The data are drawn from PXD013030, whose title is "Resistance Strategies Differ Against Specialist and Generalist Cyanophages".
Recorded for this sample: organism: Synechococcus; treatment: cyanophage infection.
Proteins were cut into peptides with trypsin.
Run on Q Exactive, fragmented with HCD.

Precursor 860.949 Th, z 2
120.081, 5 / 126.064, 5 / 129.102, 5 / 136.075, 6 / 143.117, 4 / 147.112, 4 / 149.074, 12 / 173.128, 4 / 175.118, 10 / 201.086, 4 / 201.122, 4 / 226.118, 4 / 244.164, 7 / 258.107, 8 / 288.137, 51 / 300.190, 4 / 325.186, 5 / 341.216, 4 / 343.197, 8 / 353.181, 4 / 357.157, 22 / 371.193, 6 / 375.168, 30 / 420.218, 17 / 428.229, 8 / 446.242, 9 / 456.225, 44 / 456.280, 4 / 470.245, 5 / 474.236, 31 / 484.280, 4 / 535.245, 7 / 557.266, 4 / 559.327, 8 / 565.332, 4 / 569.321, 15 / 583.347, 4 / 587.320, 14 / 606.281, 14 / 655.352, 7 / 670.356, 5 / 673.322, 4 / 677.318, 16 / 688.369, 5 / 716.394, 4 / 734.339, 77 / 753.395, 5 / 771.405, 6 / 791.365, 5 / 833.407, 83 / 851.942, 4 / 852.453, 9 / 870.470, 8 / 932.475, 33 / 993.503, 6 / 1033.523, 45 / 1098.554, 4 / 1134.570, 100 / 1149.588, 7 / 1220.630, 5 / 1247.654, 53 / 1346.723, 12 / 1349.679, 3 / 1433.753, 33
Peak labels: 173.13 -> internal TV-28, 175.12 -> y1, 201.12 -> internal TV, 258.11 -> internal AAD, 288.14 -> b2, 300.19 -> internal SVI, 325.19 -> internal K[Formyl]SV-18, 343.20 -> internal K[Formyl]SV, 357.16 -> b3-18, 375.17 -> b3, 420.22 -> y4, 446.24 -> a4, 456.23 -> b4-18, 456.28 -> internal K[Formyl]SVI, 474.24 -> b4, 535.25 -> y5, 559.33 -> a5, 587.32 -> b5, 606.28 -> y6, 670.36 -> b6-18, 677.32 -> y7, 688.37 -> b6, 734.34 -> y8, 771.41 -> b7-18, 833.41 -> y9, 851.94 -> precursor-18^2, 870.47 -> b8-18, 932.48 -> y10, 1033.52 -> y11, 1134.57 -> y12, 1247.65 -> y13, 1346.72 -> y14, 1433.75 -> y15
Rank 1: MK[Formyl]SVITTVVGAADSASR (85%); alternatively [Formyl]-MKSVITTVVGAADSASR (5%)
Localization is not certain.
Theoretical neutral mass: 1719.8825 Da
Explained intensity: 82%
Bond coverage: 13 of 16
Neutral mass: 1719.883 Da
Order not fixed by the main ion series: M1-K2, S14-S16